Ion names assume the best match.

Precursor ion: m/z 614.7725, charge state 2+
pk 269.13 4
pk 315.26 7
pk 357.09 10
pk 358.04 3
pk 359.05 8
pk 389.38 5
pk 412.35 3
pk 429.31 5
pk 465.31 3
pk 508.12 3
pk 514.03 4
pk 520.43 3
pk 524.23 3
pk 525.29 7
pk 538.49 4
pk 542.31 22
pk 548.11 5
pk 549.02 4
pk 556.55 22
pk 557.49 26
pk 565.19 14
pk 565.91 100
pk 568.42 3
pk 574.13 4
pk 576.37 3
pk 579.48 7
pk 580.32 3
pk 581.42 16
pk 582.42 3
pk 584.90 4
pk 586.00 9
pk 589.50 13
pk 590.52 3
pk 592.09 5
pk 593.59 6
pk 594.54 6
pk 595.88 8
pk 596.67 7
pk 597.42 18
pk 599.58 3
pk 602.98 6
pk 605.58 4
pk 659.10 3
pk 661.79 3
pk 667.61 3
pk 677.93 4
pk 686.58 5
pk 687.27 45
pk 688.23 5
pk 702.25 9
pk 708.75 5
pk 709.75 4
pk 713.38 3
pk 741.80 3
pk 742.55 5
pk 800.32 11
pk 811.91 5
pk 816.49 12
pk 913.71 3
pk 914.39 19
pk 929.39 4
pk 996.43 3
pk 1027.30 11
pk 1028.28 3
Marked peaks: prec-H3PO4^2 at 565.91, y5 at 687.27, b5 at 542.31, y7 at 914.39, y7-H3PO4 at 816.49, y6 at 800.32, y6-H3PO4 at 702.25, b3 at 315.26, b5-NH3 at 525.29, y5 13C at 688.23, b4 at 429.31, b8 at 996.43, b5-H2O at 524.23
Ranking: {"NSLNIS[Phospho]MRDV": 0.99}
Mods: phosphorylation on S6 | Theoretical neutral mass: 1227.5319 Da | Mass error: -1.2 ppm | Bonds covered: 4 of 9 | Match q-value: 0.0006 | Neutral mass: 1227.530 Da

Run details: Origin (species): Arabidopsis thaliana. Recorded for this sample: material: guard cell protoplasts; extract: phosphopeptides (HAMMOC enrichment). Digested with trypsin. The instrument in this experiment was LTQ Orbitrap. Low-resolution MS/MS; allow 0.5 m/z on fragment masses.